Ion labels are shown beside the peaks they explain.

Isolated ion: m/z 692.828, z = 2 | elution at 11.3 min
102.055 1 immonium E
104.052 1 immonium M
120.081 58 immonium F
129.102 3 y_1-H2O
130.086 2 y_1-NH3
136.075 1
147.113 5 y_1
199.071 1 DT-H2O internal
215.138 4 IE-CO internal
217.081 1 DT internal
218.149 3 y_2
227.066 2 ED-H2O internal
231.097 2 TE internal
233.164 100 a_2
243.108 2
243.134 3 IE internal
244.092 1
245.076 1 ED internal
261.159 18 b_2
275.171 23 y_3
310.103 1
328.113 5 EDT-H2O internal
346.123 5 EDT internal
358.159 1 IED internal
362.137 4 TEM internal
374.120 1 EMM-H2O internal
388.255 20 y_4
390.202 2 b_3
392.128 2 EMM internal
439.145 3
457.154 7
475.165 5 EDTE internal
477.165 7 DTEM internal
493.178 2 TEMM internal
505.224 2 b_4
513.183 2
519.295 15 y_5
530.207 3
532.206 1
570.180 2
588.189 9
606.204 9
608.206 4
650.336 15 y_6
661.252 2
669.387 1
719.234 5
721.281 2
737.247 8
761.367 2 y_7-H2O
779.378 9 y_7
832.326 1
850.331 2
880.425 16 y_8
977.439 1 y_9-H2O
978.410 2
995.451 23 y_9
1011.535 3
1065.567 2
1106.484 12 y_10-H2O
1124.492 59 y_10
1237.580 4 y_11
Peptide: FIEDTEMMIGAK
Confidence in the match: very strong
Modified residues: none
Formula: C60H97N13O20S2
Theoretical neutral mass: 1383.6414 Da
Matched intensity: 86%
Backbone bonds with an ion: 11 of 11
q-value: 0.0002
Order not fixed by the main ion series: none

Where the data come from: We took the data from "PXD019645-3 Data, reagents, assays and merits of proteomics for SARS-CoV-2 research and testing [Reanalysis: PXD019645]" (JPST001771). Sample details: material: cells. For digestion, trypsin was used. Mass spectrometer: Orbitrap Fusion Lumos.